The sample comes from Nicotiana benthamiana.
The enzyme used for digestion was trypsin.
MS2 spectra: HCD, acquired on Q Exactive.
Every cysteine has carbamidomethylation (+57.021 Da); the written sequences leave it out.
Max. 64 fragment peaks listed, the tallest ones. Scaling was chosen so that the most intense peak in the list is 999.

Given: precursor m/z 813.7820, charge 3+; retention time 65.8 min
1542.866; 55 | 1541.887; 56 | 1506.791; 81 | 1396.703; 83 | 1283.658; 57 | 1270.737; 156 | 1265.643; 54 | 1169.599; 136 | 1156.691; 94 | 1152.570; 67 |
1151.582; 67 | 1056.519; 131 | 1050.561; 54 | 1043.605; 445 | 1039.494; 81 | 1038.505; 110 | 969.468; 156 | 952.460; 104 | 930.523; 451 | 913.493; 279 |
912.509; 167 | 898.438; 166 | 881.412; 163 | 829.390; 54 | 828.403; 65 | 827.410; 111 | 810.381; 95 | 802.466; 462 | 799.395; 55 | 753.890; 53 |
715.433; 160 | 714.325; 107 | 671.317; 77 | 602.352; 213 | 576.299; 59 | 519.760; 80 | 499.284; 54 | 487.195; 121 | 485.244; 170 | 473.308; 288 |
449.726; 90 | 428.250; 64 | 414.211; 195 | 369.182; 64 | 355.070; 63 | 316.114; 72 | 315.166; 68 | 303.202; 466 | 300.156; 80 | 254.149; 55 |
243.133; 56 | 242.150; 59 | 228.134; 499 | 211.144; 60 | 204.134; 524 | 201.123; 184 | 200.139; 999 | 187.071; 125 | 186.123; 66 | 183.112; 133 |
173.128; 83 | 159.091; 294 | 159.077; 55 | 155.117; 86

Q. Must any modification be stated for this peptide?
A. None to report.

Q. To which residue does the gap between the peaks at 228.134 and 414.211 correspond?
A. Delta = 186.077; match: tryptophan (W) (residue mass 186.079).

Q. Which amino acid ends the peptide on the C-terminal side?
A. That is lysine (K).

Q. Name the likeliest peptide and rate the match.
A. NIWANDLAASLNLLQSLEGIVGK
Confidence: secure, 99%

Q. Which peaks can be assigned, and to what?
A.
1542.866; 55 [n/a] | 1541.887; 56 [y15] | 1506.791; 81 [n/a] | 1396.703; 83 [b13] | 1283.658; 57 [b12] | 1270.737; 156 [y12] | 1265.643; 54 [b12-H2O] | 1169.599; 136 [b11] | 1156.691; 94 [y11] | 1152.570; 67 [b11-NH3] |
1151.582; 67 [b11-H2O] | 1056.519; 131 [b10] | 1050.561; 54 [n/a] | 1043.605; 445 [y10] | 1039.494; 81 [b10-NH3] | 1038.505; 110 [b10-H2O] | 969.468; 156 [b9] | 952.460; 104 [b9-NH3] | 930.523; 451 [y9] | 913.493; 279 [y9-NH3] |
912.509; 167 [y9-H2O] | 898.438; 166 [b8] | 881.412; 163 [b8-NH3] | 829.390; 54 [n/a] | 828.403; 65 [n/a] | 827.410; 111 [b7] | 810.381; 95 [b7-NH3] | 802.466; 462 [y8] | 799.395; 55 [n/a] | 753.890; 53 [n/a] |
715.433; 160 [y7] | 714.325; 107 [b6] | 671.317; 77 [n/a] | 602.352; 213 [y6] | 576.299; 59 [n/a] | 519.760; 80 [n/a] | 499.284; 54 [n/a] | 487.195; 121 [internal WAND] | 485.244; 170 [b4] | 473.308; 288 [y5] |
449.726; 90 [n/a] | 428.250; 64 [internal SLNL] | 414.211; 195 [b3] | 369.182; 64 [n/a] | 355.070; 63 [n/a] | 316.114; 72 [n/a] | 315.166; 68 [internal SLN] | 303.202; 466 [y3] | 300.156; 80 [internal DLA] | 254.149; 55 [n/a] |
243.133; 56 [internal LE] | 242.150; 59 [internal LQ] | 228.134; 499 [b2] | 211.144; 60 [n/a] | 204.134; 524 [y2] | 201.123; 184 [internal SL] | 200.139; 999 [a2] | 187.071; 125 [internal EG] | 186.123; 66 [y2-H2O] | 183.112; 133 [internal SL-H2O] |
173.128; 83 [internal SL-CO] | 159.091; 294 [immonium W] | 159.077; 55 [internal AS] | 155.117; 86 [n/a]

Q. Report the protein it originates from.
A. 5-methyltetrahydropteroyltriglutamate--homocysteine S-methyltransferase (LOC104238725, A0A1U7XHG5, Nicotiana sylvestris), residues 297 to 319 (not unique: other genes encoding it, 4).

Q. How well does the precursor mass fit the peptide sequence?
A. +3.0 ppm, based on a calculated m/z of 813.7796.

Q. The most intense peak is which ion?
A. The ion observed at m/z 200.139 is a2. It represents the first 2 residues (NI), charge 1+, minus CO.

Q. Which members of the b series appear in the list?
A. b2, b3, b4, b6, b7, b8, b9, b10, b11, b12 and b13.